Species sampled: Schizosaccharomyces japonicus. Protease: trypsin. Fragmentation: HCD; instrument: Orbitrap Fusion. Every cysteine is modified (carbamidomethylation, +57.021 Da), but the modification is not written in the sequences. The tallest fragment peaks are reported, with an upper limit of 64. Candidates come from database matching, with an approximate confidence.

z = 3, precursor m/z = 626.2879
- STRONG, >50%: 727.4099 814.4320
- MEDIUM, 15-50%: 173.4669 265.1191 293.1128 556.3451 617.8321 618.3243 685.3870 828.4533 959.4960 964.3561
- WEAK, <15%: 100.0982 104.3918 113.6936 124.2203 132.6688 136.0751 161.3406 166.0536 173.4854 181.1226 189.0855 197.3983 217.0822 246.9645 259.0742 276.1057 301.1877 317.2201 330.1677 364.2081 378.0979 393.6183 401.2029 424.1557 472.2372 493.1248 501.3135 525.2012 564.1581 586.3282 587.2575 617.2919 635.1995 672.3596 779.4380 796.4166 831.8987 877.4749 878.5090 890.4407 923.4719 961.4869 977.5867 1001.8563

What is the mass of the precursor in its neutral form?
Multiplying (m/z − 1.00728) by 3 gives a neutral mass of 1875.842 Da.

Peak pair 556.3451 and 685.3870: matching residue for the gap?
The gap comes to 129.0419. The residue that fits is glutamate (E), residue mass 129.0426.

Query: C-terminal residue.
K, lysine.

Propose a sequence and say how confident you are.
{"TDLAADDM(+15.99)DVEEPAAAVK": 0.99}

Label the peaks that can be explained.
189.09 is a2+; 217.08 is b2+; 317.22 is y3+; 330.17 is b3+; 378.10 is int. DDM(+15.99); 401.20 is b4+; 472.24 is b5+; 493.12 is int. DDM(+15.99)D; 556.35 is y6+; 685.39 is y7+; 796.42 is y8-H2O+; 814.43 is y8+; 964.36 is b9+

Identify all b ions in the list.
b2, b3, b4, b5 and b9.

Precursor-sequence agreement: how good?
By calculation the m/z is 626.2875, which means an error of +0.6 ppm.

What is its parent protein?
Nucleolar protein 56 (nop56, B6K2A9), residues 433 to 450.